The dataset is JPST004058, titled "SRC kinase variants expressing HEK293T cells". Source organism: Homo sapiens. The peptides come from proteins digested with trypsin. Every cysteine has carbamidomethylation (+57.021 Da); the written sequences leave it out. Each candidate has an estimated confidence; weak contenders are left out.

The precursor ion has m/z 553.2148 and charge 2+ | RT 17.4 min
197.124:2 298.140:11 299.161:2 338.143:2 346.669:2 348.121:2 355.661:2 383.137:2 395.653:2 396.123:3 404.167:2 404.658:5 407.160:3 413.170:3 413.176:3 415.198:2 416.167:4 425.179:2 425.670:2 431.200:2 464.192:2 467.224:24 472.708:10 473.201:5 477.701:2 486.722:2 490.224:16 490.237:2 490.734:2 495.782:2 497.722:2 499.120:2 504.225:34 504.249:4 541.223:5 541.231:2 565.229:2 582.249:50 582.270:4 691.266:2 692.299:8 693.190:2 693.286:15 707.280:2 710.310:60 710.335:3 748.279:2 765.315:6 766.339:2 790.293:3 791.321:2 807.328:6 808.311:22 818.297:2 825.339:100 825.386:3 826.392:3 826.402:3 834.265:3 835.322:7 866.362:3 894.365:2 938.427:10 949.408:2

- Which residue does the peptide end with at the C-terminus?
  Residue: arginine (R).

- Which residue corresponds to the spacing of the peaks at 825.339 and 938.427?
  That is a gap of 113.088, so it matches leucine or isoleucine (L/I) (residue mass 113.084).

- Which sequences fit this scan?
  1. S[Phospho]IDQDYER (99%)

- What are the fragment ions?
  825.339 = y6, 710.310 = y5, 582.249 = y4, 504.225 = prec-H3PO4++, 467.224 = y3, 808.311 = y6-NH3, 693.286 = y5-NH3, 298.140 = b3-H3PO4, 938.427 = y7, 692.299 = y5-H2O, 807.328 = y6-H2O, 541.223 = b5-H3PO4, 404.658 = y6-NH3++, 413.170 = y6++, 407.160 = int(QDY), 396.123 = b3, 565.229 = y4-NH3, 355.661 = y5++, 404.167 = y6-H2O++

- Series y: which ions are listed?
  y3, y4, y5, y6 and y7.

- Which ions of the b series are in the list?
  b3.

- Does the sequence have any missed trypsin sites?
  No, none.

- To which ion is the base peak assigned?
  m/z 825.339 is due to y6, that is, the last 6 residues (DQDYER), charge 1+.